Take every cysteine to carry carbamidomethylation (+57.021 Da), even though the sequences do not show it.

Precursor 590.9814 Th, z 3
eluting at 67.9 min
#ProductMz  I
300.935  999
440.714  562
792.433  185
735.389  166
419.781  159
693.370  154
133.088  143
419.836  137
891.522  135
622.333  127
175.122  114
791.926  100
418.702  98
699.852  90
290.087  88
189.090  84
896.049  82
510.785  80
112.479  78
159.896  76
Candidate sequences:
- TSLAAGLLDVVAYNVAR + a calcium ion in place of two protons (+37.947 Da) (site open)	0.90
Source protein: Phenylalanine--tRNA ligase beta subunit (pheT, A0A1D2L887); Protein positions: 556-572; Measured neutral mass: 1769.922 Da
Assigned peaks: 792.43 = y7+ | 735.39 = y14++ | 693.37 = y6+ | 891.52 = y8+ | 622.33 = y5+ | 175.12 = y1+ | 791.93 = y15++ | 699.85 = y13++ | 189.09 = b2+

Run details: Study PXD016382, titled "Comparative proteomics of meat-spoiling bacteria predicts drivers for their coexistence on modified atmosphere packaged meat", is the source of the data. Digestion enzyme: trypsin. Fragmentation was carried out by HCD, with Q Exactive HF-X as the instrument.